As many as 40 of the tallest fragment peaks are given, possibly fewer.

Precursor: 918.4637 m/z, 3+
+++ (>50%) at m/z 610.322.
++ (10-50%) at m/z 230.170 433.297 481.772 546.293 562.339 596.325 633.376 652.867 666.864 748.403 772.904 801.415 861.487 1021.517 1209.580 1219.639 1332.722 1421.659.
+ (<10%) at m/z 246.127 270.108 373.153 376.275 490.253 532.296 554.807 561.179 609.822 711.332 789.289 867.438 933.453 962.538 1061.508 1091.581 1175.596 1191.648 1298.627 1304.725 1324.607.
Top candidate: [TMT6plex]-MEK[TMT6plex]DEQIPDGMC[Carbamidomethyl]IDAEGK[TMT6plex]
Certainty: 0.99
Mods: a TMT 6/10/11-plex tag on the N-terminus, a TMT 6/10/11-plex tag on K3, carbamidomethylation on C12 and a TMT 6/10/11-plex tag on K18; Molecular formula: C107[13C]12H196N25[15N]3O39S3; Protein: Regucalcin (Rgn, Q64374); Order taken from the database: M1-E2, K3-D4
Interpreted peaks: 376.275 = y1 | 433.297 = y2 | 562.339 = y3 | 633.376 = y4 | 748.403 = y5 | 861.487 = y6 | 1021.517 = y7 | 1209.580 = y9 | 1324.607 = y10 | 1421.659 = y11 | 711.332 = y11++ | 490.253 = b2 | 962.538 = b4 | 481.772 = b4++ | 1091.581 = b5 | 546.293 = b5++ | 1219.639 = b6 | 610.322 = b6++ | 1332.722 = b7 | 666.864 = b7++ | 772.904 = b9++ | 801.415 = b10++ | 1191.648 = a6 | 1304.725 = a7 | 270.108 = int PDG | 561.179 = int PDGMC[Carbamidomethyl] | 230.170 = whole tag

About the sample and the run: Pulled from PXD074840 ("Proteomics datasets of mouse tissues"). Material from Mus musculus was analysed. Sample details: strain: C57BL/6N; sex: male and female mixed in TMT set. Cleaved with trypsin. Spectra from Orbitrap Exploris 240, fragmentation method HCD.